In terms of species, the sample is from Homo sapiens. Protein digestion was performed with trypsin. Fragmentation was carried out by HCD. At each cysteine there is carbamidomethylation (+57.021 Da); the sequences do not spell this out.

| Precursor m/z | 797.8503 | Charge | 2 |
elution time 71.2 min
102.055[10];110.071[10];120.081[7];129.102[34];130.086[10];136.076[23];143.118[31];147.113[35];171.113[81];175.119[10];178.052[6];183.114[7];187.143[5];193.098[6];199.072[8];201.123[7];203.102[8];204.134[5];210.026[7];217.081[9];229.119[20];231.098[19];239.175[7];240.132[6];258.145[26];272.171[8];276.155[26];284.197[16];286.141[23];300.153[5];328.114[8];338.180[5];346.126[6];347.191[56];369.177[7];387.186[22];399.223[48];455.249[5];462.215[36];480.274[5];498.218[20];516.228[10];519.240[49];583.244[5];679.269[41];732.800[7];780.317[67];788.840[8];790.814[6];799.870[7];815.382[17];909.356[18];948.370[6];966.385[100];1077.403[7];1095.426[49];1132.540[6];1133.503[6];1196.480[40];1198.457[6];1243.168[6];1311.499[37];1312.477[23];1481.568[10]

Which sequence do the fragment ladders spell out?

For the precursor at m/z 797.8503 in charge state 2+, the neutral mass is 1593.686 Da.

y ladder from the C-terminus, baseline water + proton = 19.018:
y1 147.113: +128.095 = K
y2 276.155: +129.042 = E
y3 347.191: +71.036 = A
y4 462.215: +115.024 = perhaps D
y5 519.240: +57.025 = G
y6 679.269: +160.029 = C(+57.02)
y7 780.317: +101.048 = T
y8 909.356: +129.039 = E
y9 966.385: +57.029 = G
y10 1095.426: +129.041 = E
y11 1196.480: +101.054 = T
y12 1311.499: +115.019 = D
Difference between MH+ and the last y ion: 283.19 = an unread stretch

The b ions, taken from the N-terminus, build up from a proton (1.007):
b2 171.113: +170.106 = possibly A + V, or G + L/I (order not shown)
b3 284.197: +113.084 = L/I
b4 399.223: +115.026 = D
b? 815.382: +416.159 = an unread stretch

That gives (170.106 Da)LDTEGETCG(115.024 Da)AEK; these steps do not settle the rest. Any L could be I.

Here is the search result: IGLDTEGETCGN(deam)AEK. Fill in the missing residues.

- IG: calculated 170.106, observed 170.106
- N(deam): calculated 115.027, observed 115.024
Whole peptide: calculated 1593.683 Da, measured 1593.686.

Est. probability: 0.99
Identified fragments:
ion	m/z
y1	147.113
y2	276.155
y3	347.191
y4	462.215
y5	519.240
y6	679.269
y7	780.317
y8	909.356
y9	966.385
y10	1095.426
y11	1196.480
y12	1311.499
b2	171.113
b3	284.197
b4	399.223
b8	815.382
y1-H2O	129.102
y1-NH3	130.086
y2-H2O	258.145
y9-H2O	948.370
y10-H2O	1077.403
y14-NH3++	732.800
a2	143.118
precursor-H2O++	788.840
internal-DT-H2O	199.072
internal-LD-CO	201.123
internal-TE-CO	203.102
internal-DT	217.081
internal-LD	229.119
internal-TE	231.098
internal-GLD	286.141
internal-DTE-H2O	328.114
internal-DTE	346.126
internal-GLDT	387.186
imm. E	102.055